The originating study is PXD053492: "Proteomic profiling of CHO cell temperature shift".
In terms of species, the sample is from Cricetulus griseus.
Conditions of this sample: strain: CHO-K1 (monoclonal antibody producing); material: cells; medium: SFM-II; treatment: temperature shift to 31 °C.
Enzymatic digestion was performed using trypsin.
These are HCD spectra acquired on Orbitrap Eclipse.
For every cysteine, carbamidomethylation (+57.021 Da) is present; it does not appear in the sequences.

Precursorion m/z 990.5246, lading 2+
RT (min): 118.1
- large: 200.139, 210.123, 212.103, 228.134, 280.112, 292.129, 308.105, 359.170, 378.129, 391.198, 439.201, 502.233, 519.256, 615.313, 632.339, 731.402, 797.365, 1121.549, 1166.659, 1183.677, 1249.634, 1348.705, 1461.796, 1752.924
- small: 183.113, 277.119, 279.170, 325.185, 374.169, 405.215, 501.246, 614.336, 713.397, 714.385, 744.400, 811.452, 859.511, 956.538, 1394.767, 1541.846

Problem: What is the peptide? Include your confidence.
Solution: QVYQIVKPLNPNFCFL
Assignment confidence: 0.99

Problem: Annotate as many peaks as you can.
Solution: {"a(2)": 200.139, "b(2)-H2O": 210.123, "int NP": 212.103, "b(2)": 228.134, "y(2)": 279.170, "int FC-CO": 280.112, "int YQ": 292.129, "int FC": 308.105, "int PLN": 325.185, "int PNF": 359.170, "b(3)-NH3": 374.169, "b(3)": 391.198, "int YQI": 405.215, "y(3)": 439.201, "b(4)-H2O": 501.246, "b(4)-NH3": 502.233, "b(4)": 519.256, "b(5)-H2O": 614.336, "b(5)-NH3": 615.313, "b(5)": 632.339, "b(6)-H2O": 713.397, "b(6)-NH3": 714.385, "b(6)": 731.402, "y(6)": 797.365, "b(7)": 859.511, "b(8)": 956.538, "y(9)": 1121.549, "b(10)-NH3": 1166.659, "b(10)": 1183.677, "y(10)": 1249.634, "y(11)": 1348.705, "b(12)": 1394.767, "y(12)": 1461.796, "b(13)": 1541.846, "y(14)": 1752.924}

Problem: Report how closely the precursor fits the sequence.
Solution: Error +0.4 ppm vs. calculated m/z 990.5242.

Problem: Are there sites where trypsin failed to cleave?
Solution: No missed sites.

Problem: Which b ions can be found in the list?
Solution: b2, b3, b4, b5, b6, b7, b8, b10, b12 and b13.

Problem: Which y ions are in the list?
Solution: y2, y3, y6, y9, y10, y11, y12 and y14.